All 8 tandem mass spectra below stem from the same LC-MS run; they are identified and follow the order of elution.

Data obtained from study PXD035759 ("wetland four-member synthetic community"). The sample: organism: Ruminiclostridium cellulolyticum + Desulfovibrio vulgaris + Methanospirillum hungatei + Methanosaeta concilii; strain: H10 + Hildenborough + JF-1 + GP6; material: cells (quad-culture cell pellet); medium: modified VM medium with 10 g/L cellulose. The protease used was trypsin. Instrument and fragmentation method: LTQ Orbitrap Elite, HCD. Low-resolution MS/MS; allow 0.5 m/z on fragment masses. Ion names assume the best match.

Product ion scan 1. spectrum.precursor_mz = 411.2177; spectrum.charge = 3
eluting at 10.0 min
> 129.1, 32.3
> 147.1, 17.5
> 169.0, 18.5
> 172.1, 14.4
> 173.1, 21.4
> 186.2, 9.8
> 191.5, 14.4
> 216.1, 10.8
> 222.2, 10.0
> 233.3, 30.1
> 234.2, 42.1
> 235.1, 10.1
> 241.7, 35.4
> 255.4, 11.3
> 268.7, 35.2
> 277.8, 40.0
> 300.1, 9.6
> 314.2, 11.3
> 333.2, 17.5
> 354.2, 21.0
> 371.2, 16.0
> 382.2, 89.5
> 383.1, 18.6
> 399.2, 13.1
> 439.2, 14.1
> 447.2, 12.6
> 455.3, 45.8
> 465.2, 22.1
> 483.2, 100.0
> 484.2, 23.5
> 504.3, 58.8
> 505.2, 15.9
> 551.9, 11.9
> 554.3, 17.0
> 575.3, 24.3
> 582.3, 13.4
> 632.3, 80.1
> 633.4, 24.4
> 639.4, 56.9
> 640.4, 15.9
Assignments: 147.1 y1 | 234.2 y2 | 333.2 y3 | 447.2 y4 | 504.3 y5 | 575.3 y6 | 632.3 y7 | 551.9 y12++ | 129.1 y1-H2O | 382.2 b4-H2O | 483.2 b5-H2O | 582.3 b6-H2O | 216.1 a3 or y2-H2O | 505.2 y5 isotope | 633.4 y7 isotope
Plausible peptides:
- EGGRTVGAGNVSK	near certain
Chemical formula: C49H86N18O19 | Taxon: Ruminiclostridium cellulolyticum | Measured neutral mass: 1230.631 Da

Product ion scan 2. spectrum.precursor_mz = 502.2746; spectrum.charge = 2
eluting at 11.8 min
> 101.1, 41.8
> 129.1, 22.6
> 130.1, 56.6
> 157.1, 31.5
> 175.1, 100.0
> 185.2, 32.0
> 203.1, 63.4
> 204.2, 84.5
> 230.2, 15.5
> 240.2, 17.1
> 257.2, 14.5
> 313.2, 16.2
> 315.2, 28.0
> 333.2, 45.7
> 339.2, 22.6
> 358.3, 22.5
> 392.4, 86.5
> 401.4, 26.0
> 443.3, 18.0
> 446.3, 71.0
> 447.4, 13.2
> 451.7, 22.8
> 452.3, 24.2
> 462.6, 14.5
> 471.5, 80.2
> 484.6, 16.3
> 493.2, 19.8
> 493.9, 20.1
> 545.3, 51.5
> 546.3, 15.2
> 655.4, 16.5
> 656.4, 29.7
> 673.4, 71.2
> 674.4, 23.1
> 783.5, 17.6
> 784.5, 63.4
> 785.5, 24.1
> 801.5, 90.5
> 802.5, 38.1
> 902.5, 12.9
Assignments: 204.2 y2 | 333.2 y3 | 446.3 y4 | 545.3 y5 | 673.4 y6 | 801.5 y7 | 401.4 y7++ | 902.5 y8 | 203.1 b2 | 129.1 y1-H2O | 130.1 y1-NH3 | 315.2 y3-H2O | 655.4 y6-H2O | 656.4 y6-NH3 | 185.2 b2-H2O | 313.2 b3-H2O | 175.1 a2 | 783.5 y7-H2O or b7-NH3 | 493.2 prec-H2O++ | 447.4 y4 isotope | 546.3 y5 isotope | 674.4 y6 isotope | 802.5 y7 isotope
Plausible peptides:
- TTQQVLEGK	near certain
Chemical formula: C42H74N12O16 | Taxon: Ruminiclostridium cellulolyticum | Measured neutral mass: 1002.535 Da

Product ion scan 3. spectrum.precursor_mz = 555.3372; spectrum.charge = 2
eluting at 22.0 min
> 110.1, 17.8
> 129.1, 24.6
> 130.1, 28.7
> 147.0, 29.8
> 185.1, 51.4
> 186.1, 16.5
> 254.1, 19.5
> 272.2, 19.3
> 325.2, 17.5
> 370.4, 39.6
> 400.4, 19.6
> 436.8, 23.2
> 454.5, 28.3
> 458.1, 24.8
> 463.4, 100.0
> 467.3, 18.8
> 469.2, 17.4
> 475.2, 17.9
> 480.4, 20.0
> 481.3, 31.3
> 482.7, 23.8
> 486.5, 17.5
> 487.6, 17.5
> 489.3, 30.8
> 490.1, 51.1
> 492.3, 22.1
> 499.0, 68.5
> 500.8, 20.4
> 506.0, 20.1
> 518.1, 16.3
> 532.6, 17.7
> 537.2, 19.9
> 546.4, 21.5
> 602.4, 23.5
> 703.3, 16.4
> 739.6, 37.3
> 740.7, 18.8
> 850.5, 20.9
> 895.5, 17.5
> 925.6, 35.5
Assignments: 147.0 y1 | 489.3 y4 | 602.4 y5 | 739.6 y6 | 370.4 y6++ | 925.6 y8 | 463.4 y8++ | 499.0 y9++ | 185.1 b2 | 272.2 b3 | 850.5 b8 | 129.1 y1-H2O | 130.1 y1-NH3 | 254.1 b3-H2O | 546.4 prec-H2O++ | 110.1 immonium H | 740.7 y6 isotope
Plausible peptides:
- IASVHLTQIK	near certain
Chemical formula: C50H88N14O14 | Taxon: Ruminiclostridium cellulolyticum | Measured neutral mass: 1108.660 Da

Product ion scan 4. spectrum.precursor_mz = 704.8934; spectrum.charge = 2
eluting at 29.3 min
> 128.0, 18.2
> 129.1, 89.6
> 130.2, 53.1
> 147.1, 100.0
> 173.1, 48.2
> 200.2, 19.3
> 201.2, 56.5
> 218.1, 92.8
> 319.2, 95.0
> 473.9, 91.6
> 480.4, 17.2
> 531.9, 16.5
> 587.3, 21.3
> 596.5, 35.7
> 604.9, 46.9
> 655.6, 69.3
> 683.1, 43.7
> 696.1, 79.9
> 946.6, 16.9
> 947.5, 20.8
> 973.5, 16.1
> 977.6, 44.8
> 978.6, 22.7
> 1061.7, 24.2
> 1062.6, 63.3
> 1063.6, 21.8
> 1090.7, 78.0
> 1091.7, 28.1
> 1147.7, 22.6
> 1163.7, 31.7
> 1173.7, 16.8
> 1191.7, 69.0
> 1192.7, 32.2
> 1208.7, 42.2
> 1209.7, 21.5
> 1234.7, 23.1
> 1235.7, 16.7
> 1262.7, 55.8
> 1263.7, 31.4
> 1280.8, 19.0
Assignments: 147.1 y1 | 218.1 y2 | 319.2 y3 | 946.6 y9 | 473.9 y9++ | 1061.7 y10 | 1208.7 y11 | 604.9 y11++ | 655.6 y12++ | 201.2 b2 | 977.6 b9 | 1090.7 b10 | 1191.7 b11 | 596.5 b11++ | 1262.7 b12 | 129.1 y1-H2O | 200.2 y2-H2O | 480.4 b9-H2O++ | 1173.7 b11-H2O | 173.1 a2 | 1234.7 a12 | 696.1 prec-H2O++ | 978.6 b9 isotope | 1091.7 b10 isotope | 1192.7 b11 isotope | 1209.7 y11 isotope | 1263.7 b12 isotope
Plausible peptides:
- VTFDGRLSTITAK	near certain
Chemical formula: C62H105N17O20 | Taxon: Ruminiclostridium cellulolyticum | Measured neutral mass: 1407.772 Da

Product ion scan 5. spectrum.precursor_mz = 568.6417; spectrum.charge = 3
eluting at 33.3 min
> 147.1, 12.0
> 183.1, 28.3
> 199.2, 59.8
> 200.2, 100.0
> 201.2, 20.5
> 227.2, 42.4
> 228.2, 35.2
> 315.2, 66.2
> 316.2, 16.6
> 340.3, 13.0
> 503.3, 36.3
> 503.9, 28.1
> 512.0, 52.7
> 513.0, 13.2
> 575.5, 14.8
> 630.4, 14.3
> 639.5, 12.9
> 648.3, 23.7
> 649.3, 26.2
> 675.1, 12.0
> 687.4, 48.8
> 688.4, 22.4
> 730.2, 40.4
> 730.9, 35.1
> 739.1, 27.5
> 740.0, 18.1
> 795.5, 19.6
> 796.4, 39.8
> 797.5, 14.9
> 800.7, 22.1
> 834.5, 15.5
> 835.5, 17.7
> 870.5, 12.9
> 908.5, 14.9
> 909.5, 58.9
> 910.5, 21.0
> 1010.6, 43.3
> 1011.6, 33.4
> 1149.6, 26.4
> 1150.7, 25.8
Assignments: 147.1 y1 | 315.2 y3 | 630.4 y6 | 687.4 y7 | 834.5 y8 | 1149.6 y11 | 575.5 y11++ | 639.5 y12++ | 675.1 y13++ | 739.1 y14++ | 795.5 y15++ | 870.5 b8 | 200.2 a2 or y2-H2O | 688.4 y7 isotope
Plausible peptides:
- NLQAKPAFFGTVDPAK	near certain
Chemical formula: C79H122N20O22 | Taxon: Ruminiclostridium cellulolyticum | Measured neutral mass: 1702.903 Da

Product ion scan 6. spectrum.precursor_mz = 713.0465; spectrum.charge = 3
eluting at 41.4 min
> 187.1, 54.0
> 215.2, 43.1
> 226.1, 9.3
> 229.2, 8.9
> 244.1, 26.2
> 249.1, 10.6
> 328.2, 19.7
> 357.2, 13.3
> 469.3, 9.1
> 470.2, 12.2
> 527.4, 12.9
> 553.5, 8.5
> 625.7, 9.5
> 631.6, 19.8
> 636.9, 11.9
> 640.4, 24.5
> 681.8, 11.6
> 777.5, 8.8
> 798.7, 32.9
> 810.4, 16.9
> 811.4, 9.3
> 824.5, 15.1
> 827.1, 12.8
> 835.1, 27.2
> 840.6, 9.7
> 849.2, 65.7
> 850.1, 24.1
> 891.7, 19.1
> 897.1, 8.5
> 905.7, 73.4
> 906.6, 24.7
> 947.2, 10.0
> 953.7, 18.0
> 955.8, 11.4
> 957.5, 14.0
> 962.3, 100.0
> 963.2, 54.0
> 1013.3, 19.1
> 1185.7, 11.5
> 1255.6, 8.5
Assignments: 553.5 y4 | 640.4 y5 | 824.5 y7 | 798.7 y14++ | 849.2 y15++ | 905.7 y16++ | 962.3 y17++ | 215.2 b2 | 328.2 b3 | 1185.7 b11 | 187.1 a2
Plausible peptides:
- TILLTGDRDSLQLASNYTR	near certain
Chemical formula: C91H153N27O32 | Taxon: Ruminiclostridium cellulolyticum | Measured neutral mass: 2136.118 Da

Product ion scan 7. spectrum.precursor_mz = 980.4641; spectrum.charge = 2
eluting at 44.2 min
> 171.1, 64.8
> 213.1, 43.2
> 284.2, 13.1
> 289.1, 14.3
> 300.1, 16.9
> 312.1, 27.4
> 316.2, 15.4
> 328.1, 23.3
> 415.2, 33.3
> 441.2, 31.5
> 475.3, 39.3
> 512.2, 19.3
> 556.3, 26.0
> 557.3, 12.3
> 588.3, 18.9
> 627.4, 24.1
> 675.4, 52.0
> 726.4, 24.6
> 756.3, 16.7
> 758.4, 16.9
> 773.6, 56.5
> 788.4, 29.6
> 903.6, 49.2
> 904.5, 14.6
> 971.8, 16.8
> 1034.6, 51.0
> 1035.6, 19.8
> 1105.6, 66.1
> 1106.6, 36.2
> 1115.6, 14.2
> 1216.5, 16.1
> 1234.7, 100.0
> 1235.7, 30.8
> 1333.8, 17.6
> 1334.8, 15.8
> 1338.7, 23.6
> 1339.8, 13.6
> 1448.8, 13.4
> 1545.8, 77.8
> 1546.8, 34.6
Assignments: 289.1 y3 | 475.3 y5 | 588.3 y6 | 675.4 y7 | 788.4 y8 | 903.6 y9 | 1034.6 y10 | 1105.6 y11 | 1234.7 y12 | 1333.8 y13 | 1448.8 y14 | 1545.8 y15 | 773.6 y15++ | 171.1 b2 | 300.1 b3 | 415.2 b4 | 512.2 b5 | 627.4 b6 | 726.4 b7 | 971.8 prec-H2O++ | 904.5 y9 isotope | 1035.6 y10 isotope | 1106.6 y11 isotope | 1235.7 y12 isotope | 1334.8 y13 isotope | 1546.8 y15 isotope
Plausible peptides:
- VAEDPDVEAMDISIGEAAK	near certain
Chemical formula: C82H134N20O33S | Taxon: Ruminiclostridium cellulolyticum | Measured neutral mass: 1958.914 Da

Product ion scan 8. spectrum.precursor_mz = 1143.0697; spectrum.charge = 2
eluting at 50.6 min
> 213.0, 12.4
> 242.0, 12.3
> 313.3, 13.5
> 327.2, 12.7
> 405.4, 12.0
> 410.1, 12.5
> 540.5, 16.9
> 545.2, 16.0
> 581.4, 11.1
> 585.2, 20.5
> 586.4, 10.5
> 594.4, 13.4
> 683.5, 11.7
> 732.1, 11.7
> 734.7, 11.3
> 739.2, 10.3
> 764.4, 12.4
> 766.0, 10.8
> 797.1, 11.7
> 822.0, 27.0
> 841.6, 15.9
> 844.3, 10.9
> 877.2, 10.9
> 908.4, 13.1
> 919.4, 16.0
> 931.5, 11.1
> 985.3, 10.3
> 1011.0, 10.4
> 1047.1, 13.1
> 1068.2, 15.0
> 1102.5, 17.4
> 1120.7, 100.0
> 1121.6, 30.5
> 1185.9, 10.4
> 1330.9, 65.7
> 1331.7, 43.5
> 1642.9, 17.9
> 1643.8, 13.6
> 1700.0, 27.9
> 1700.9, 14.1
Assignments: 581.4 y5 | 908.4 y8 | 1120.7 y10 | 1330.9 y12 | 1642.9 y15 | 822.0 y15++ | 1700.0 y16 | 327.2 b2 | 405.4 y3-H2O | 841.6 y16-H2O++ | 877.2 y17-H2O++ | 410.1 b3-H2O | 1121.6 y10 isotope | 1331.7 y12 isotope | 1643.8 y15 isotope | 1700.9 y16 isotope
Plausible peptides:
- YYTSAGPNTPIPDITLSAFEK	very likely
Chemical formula: C105H157N23O34 | Taxon: Ruminiclostridium cellulolyticum | Measured neutral mass: 2284.125 Da